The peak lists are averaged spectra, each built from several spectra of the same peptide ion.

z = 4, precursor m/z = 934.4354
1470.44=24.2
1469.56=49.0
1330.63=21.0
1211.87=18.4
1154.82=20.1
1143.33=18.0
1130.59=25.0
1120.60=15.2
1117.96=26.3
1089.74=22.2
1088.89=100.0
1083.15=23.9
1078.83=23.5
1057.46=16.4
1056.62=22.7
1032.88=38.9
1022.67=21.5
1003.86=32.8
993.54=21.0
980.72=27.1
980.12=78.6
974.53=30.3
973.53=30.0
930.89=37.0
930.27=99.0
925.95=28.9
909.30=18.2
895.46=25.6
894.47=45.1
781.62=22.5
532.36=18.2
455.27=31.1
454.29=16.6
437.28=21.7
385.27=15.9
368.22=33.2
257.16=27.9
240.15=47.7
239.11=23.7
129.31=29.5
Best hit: QQQSPASAPTESTHELTVVEANVAEHVSC(cam)DEQQK
Match confidence: 0.90
Molecular formula: C153H244N46O61S; Calculated monoisotopic mass: 3733.7126 Da; Share of listed intensity explained: 67%; Residues the ladder does not order: P9-T13, L16-V23, A24-E25, S28-D30, E31-K34
Peak labels: 239.11 (b2-H2O) | 240.15 (b2-NH3) | 257.16 (b2) | 368.22 (b3-NH3) | 385.27 (b3) | 454.29 (b4-H2O) | 455.27 (b4-NH3) | 532.36 (y4) | 894.47 (y7) | 930.27 (precursor-H2O++++) | 980.12 (y26+++) | 993.54 (y8) | 1003.86 (y27+++) | 1032.88 (y28+++) | 1056.62 (y29+++) | 1078.83 (y19++) | 1088.89 (y30+++) | 1117.96 (y31+++) | 1130.59 (y9) | 1143.33 (y20++) | 1211.87 (y21++) | 1330.63 (y11) | 1469.56 (y26++)

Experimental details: The sample comes from Zea mays. The data were collected using HCD fragmentation. Fragments were measured at unit resolution, so match them within 0.5 m/z.